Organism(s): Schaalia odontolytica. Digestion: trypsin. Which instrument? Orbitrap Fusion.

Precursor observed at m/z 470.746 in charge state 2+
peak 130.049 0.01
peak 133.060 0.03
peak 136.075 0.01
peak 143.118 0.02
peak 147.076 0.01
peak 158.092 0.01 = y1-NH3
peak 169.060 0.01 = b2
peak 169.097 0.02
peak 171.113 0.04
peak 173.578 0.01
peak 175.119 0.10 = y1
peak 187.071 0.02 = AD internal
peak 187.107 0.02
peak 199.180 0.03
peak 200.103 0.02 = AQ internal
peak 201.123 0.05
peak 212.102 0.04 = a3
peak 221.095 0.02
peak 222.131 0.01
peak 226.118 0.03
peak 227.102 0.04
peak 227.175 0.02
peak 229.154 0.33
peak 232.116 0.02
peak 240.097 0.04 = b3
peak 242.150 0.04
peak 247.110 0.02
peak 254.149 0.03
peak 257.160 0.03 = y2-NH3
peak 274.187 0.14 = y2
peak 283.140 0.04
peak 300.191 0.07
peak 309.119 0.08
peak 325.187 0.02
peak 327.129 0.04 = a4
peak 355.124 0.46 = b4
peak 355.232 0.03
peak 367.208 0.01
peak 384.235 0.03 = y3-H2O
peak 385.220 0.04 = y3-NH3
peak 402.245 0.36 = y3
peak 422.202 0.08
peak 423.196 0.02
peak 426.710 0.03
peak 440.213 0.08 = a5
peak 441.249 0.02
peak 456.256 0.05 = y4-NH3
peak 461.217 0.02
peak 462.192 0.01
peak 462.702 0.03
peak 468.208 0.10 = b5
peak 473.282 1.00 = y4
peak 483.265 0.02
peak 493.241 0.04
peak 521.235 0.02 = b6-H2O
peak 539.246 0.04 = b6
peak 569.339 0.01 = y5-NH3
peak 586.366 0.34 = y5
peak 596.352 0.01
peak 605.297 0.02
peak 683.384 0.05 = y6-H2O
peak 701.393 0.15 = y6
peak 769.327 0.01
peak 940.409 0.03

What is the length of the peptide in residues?
9 residues long.

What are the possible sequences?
{"[Gln->pyro-Glu]-QGADLAQVR": "99%"}

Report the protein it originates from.
NDP-hexose 4-ketoreductase (CYJ22_02020, A0A2I1I2D4), residues 131 to 139 (not unique: other genes encoding it, 3).

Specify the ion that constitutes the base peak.
The signal at m/z 473.282 corresponds to y4, namely the last 4 residues (AQVR), charge 1+.

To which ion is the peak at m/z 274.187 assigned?
The m/z 274.187 peak is y2, meaning the last 2 residues (VR), charge 1+.

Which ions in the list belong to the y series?
y1, y2, y3, y4, y5 and y6.